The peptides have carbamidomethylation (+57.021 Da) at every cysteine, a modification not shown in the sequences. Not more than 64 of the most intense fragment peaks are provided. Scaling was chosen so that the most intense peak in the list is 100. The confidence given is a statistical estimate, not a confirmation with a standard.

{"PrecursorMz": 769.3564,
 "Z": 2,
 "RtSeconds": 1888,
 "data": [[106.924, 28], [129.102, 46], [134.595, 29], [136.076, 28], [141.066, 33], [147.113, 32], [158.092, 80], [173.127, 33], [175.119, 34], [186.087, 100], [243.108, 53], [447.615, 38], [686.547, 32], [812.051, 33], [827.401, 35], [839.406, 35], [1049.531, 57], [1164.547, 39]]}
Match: NAGMDPIETVTMMK
Estimated probability: 90%
Modified residues: none
Calculated monoisotopic mass: 1536.6986 Da
Precursor error: -0.2 ppm
Protein's organism: Anncaliia algerae
Observed mass: 1536.698 Da
Ions assigned: y1 at 147.113 | y7 at 839.406 | y9 at 1049.531 | y10 at 1164.547 | b2 at 186.087 | b3 at 243.108 | y1-H2O at 129.102 | a2 at 158.092

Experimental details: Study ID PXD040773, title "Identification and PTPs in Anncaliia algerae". The origin of the sample is Anncaliia algerae. The study sought new polar tube proteins of the microsporidian Anncaliia algerae. Polar tubes were purified from germinated spores, and their proteins were extracted in three ways (total extract, SDS extract, and sequential SDS then DTT extract) and identified by LC-MS/MS. Conditions of this sample: material: purified polar tubes from germinated spores; extract: sequential extract: 2.5% SDS, then 2.5% SDS with 100 mM DTT. Proteolytic enzyme: trypsin. Setup: Q Exactive HF, HCD.